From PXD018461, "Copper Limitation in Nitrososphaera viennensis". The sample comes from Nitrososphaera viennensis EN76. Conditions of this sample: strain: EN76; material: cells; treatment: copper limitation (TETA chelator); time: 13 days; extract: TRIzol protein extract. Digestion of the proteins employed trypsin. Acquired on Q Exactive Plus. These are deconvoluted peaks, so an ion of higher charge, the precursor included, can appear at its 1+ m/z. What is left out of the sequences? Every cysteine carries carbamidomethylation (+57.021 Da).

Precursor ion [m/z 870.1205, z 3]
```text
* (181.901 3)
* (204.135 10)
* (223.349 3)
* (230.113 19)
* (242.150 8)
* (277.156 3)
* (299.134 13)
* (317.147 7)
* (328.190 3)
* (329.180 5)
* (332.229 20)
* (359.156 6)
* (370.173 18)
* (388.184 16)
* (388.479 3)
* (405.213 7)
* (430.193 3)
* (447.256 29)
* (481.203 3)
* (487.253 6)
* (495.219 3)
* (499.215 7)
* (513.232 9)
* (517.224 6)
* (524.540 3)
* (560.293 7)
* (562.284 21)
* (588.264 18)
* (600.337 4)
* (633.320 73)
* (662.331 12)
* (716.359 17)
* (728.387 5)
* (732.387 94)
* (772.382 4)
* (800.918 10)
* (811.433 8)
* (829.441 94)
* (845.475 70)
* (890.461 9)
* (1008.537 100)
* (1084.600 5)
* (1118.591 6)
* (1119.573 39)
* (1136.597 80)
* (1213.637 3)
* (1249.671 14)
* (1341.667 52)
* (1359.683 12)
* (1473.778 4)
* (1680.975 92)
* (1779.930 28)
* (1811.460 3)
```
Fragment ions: 204.135 is y2 +GK | 332.229 is y3 +K | 447.256 is y4 +D | 562.284 is y5 +D | 633.320 is y6 +A | 732.387 is y7 +V | 845.475 is y8 +L | 1008.537 is y9 +Y | 1136.597 is y10 +Q | 1249.671 is y11 +I | 1779.930 is y17 | 890.461 is y17++ | 230.113 is b3 +TGA | 317.147 is b4 +S | 388.184 is b5 +A | 517.224 is b6 +E | 588.264 is b7 +A | 716.359 is b8 +K | 829.441 is b9 +I | 1359.683 is b15 | 800.918 is b17++ +IQ | 1118.591 is y10-H2O | 1119.573 is y10-NH3 | 560.293 is y10-NH3++ | 299.134 is b4-H2O | 370.173 is b5-H2O | 499.215 is b6-H2O | 811.433 is b9-H2O | 1341.667 is b15-H2O | 242.150 is internal-IQ | 277.156 is internal-YL | 329.180 is internal-EAK | 359.156 is internal-DDK | 405.213 is internal-IQY | 430.193 is internal-ADDK
First choice: TGASAEAKIPTSGSTIQYLVADDKGK
Confidence: confident
Modifications: none
Calculated mass: 2607.3392 Da
Explained intensity: 85%
Bonds covered: 17 of 25
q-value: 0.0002
Source protein: Copper resistance protein CopC/CopD (NVIE_014310, A0A060HR63)
Neutral mass: 2607.340 Da
Residues whose order the peaks leave open: T1-A3, P10-T15, G25-K26